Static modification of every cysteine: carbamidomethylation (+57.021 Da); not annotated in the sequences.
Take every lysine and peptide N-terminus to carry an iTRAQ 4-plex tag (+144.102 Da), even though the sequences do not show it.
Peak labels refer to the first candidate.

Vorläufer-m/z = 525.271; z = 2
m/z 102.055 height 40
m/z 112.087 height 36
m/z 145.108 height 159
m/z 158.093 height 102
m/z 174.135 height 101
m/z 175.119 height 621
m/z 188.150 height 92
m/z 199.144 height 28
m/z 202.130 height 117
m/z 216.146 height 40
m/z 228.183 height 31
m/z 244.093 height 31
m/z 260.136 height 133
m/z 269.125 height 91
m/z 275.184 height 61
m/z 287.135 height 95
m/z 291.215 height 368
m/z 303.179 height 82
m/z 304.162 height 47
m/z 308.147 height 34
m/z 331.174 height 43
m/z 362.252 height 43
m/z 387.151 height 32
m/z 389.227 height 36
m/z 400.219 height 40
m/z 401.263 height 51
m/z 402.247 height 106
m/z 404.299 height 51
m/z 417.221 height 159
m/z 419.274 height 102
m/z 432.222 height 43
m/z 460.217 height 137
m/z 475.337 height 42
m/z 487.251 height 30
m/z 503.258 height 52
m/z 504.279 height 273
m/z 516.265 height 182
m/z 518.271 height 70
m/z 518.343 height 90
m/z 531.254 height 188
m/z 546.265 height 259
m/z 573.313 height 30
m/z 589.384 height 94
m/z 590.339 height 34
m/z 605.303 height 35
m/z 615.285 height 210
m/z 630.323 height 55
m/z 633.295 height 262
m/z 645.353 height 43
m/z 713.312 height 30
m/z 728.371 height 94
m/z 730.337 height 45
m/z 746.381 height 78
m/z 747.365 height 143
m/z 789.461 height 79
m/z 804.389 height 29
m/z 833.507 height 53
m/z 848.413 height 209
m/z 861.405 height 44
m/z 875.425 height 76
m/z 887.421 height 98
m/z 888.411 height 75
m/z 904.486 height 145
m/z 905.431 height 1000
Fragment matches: 175.119 is y1; 304.162 is y2; 504.279 is y4; 747.365 is y6; 848.413 is y7; 202.130 is b1; 303.179 is b2; 417.221 is b3; 546.265 is b4; 633.295 is b5; 746.381 is b6; 875.425 is b7; 158.093 is y1-NH3; 287.135 is y2-NH3; 400.219 is y3-NH3; 487.251 is y4-NH3; 730.337 is y6-NH3; 615.285 is b5-H2O; 728.371 is b6-H2O; 174.135 is a1; 275.184 is a2; 389.227 is a3; 518.271 is a4; 605.303 is a5; 516.265 is precursor-H2O++; 244.093 is internal NE; 102.055 is imm E; 112.087 is imm R-NH3; 145.108 is intact tag
Ranked matches:
1. GTNESLER	confident
Elemental formula: C39[13C]3H72N13[15N]O17
Calculated mass: 1048.5271 Da
Share of listed intensity explained: 51%
Bond coverage: 7 of 7
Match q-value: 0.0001
Stretches of unproven order: none

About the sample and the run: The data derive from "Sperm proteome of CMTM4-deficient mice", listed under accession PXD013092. This sample is of Mus musculus origin. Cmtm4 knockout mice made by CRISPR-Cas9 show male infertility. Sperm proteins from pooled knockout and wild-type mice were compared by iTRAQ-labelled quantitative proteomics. Recorded for this sample: material: sperm; itraq mix: Cmtm4 knockout and wild type. The digest was prepared with trypsin. Analysis was carried out on Q Exactive.